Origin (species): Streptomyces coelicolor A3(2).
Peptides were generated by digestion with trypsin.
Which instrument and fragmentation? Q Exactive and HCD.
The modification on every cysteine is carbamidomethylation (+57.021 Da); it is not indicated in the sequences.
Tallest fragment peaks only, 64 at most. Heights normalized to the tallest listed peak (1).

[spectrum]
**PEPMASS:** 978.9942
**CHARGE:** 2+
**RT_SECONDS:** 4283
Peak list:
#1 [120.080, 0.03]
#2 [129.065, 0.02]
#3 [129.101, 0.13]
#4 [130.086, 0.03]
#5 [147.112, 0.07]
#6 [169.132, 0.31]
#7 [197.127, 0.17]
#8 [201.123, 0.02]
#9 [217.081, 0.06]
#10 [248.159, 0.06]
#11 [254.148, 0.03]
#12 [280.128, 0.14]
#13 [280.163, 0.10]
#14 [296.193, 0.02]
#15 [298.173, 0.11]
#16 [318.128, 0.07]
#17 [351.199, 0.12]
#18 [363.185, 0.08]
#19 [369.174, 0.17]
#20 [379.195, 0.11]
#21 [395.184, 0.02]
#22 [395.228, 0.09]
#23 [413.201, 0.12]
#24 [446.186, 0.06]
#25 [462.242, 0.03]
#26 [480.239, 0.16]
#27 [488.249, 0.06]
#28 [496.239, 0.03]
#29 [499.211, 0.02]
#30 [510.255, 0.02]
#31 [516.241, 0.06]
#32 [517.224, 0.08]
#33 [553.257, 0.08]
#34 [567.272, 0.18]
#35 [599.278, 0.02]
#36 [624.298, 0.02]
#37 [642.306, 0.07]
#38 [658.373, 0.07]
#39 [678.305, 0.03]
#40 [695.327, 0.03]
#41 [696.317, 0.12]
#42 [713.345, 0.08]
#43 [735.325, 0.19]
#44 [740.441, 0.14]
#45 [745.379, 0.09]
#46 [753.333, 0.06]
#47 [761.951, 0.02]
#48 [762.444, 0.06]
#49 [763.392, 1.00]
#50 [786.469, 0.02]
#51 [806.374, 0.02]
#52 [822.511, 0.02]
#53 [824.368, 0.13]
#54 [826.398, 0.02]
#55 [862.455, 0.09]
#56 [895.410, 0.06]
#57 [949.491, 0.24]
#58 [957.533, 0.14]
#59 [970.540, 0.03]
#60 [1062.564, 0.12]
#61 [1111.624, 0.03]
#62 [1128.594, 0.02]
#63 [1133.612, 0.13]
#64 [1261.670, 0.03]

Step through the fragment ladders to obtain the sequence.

Neutral mass 1955.974 Da (precursor m/z 978.9942, 2+).

y series (read from the C-terminus; start 19.018, water plus a proton):
y1 147.112: +128.094 = K
y2 248.159: +101.047 = T
y3 395.228: +147.069 = F
y4 510.255: +115.027 = D
y5 567.272: +57.017 = G
y7 763.392: +196.120 = tentatively P + V, order unknown
y8 862.455: +99.063 = V
y9 949.491: +87.036 = S
y10 1062.564: +113.073 = L/I
y11 1133.612: +71.048 = A
y? 1261.670: +128.058 = tentatively Q, or A + G, order unknown
Final y -> MH+: 695.31 = a gap that this step does not resolve

With a proton (1.007) as the starting point, the b ladder from the N-terminus reads:
b? 280.128: +279.121 = a gap that this step does not resolve
b? 379.195: +99.067 = V
b? 480.239: +101.044 = T
b? 696.317: +216.078 = tentatively D + T, or E + S, order unknown
b? 753.333: +57.016 = G
b? 824.368: +71.035 = A
b? 895.410: +71.042 = A

So far the sequence reads <279.121>VT<216.078>GAALSV<196.120>GDFTK, with masses in place of the unread parts. Any L could be I.

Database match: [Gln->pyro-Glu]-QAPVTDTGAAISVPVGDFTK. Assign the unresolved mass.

279.121: [Gln->pyro-Glu]-QAP, 279.122 by calculation
216.078: DT, 216.075 by calculation
196.120: PV, 196.121 by calculation
Calculated mass 1955.984 Da; observed 1955.974 Da.

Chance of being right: 99%
Marked peaks: F immonium 120.080, internal GA 129.065, y1-H2O 129.101, y1-NH3 130.086, y1 147.112, internal PV-CO 169.132, internal PV 197.127, internal VT 201.123, internal TD 217.081, y2 248.159, internal PVG 254.148, b3 280.128, internal PVT-H2O 280.163, internal VPV 296.193, internal PVT 298.173, internal TDT 318.128, a4 351.199, internal PVGD 369.174, b4 379.195, y3 395.228, internal PVTD 413.201, b5 480.239, y4 510.255, internal PVGDF 516.241, y5 567.272, b7-H2O 678.305, b7 696.317, b8-H2O 735.325, y7-H2O 745.379, b8 753.333, y7 763.392, b9-H2O 806.374, b9 824.368, y8 862.455, b10 895.410, y9 949.491, y10 1062.564, y11 1133.612, y13 1261.670